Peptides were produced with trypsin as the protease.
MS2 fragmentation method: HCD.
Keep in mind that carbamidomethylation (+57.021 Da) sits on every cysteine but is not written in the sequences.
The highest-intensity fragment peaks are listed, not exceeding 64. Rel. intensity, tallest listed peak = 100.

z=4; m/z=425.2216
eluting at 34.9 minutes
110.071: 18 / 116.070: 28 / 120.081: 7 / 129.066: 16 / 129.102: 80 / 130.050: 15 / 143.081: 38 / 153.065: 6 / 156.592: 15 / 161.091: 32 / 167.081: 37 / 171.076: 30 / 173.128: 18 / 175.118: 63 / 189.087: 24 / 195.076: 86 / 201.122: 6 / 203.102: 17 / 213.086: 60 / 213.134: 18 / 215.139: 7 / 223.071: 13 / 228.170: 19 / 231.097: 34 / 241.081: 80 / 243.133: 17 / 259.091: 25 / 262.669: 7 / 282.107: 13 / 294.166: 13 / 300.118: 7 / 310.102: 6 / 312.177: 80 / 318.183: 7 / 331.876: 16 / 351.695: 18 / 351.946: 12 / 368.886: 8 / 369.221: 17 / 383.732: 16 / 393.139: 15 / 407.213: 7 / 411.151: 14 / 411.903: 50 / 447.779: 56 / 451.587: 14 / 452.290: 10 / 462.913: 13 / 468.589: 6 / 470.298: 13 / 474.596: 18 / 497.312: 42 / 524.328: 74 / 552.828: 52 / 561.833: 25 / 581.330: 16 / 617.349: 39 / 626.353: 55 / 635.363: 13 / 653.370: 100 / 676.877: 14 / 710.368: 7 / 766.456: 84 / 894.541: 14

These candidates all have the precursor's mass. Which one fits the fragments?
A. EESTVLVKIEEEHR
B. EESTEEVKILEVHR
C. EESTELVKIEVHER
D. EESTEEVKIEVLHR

D - EESTEEVKIEVLHR. Matching b and y ions: 7 for A, 15 for B, 6 for C and 18 for D.

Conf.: very strong, 99%
Annotated peaks: immonium H = 110.071, y2++ = 156.592, internal-ST-CO = 161.091, internal-ST-H2O = 171.076, y1 = 175.118, internal-ST = 189.087, y3++ = 213.134, internal-IE-CO = 215.139, internal-VK = 228.170, a2 = 231.097, b2-H2O = 241.081, internal-IE = 243.133, b2 = 259.091, y4++ = 262.669, y2-H2O = 294.166, y2 = 312.177, y5-H2O++ = 318.183, y8+++ = 331.876, y6++ = 383.732, y7++ = 447.779, y11+++ = 451.587, internal-EVKI = 470.298, y8++ = 497.312, y4 = 524.328, y9-H2O++ = 552.828, y9++ = 561.833, y10-H2O++ = 617.349, y10++ = 626.353, y5-H2O = 635.363, y5 = 653.370, y11++ = 676.877, y6 = 766.456, y7 = 894.541